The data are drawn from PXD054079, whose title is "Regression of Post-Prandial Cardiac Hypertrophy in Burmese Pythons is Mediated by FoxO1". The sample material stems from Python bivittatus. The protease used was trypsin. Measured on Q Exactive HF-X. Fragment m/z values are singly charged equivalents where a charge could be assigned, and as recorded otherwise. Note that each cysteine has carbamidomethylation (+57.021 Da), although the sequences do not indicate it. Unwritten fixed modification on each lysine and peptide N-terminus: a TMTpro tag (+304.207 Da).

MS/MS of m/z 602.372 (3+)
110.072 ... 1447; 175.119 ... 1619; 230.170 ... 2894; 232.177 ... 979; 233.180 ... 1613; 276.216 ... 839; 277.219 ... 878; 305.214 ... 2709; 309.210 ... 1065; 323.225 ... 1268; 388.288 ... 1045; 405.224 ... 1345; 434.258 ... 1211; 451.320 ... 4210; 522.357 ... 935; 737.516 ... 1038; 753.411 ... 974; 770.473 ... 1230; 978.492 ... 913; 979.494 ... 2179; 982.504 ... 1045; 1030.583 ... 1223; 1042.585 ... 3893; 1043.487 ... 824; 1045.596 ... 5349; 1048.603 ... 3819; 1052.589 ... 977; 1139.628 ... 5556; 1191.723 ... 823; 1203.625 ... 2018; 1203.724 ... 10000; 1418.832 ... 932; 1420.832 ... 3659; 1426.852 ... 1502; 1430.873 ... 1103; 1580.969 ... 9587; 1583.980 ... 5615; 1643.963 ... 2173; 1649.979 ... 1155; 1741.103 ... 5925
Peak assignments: y1 451.320, b5-CH4SO 1191.723, whole tag 305.214
ID: M[+15.9949]KIEEVK - 0.60
Observed mass: 1804.094 Da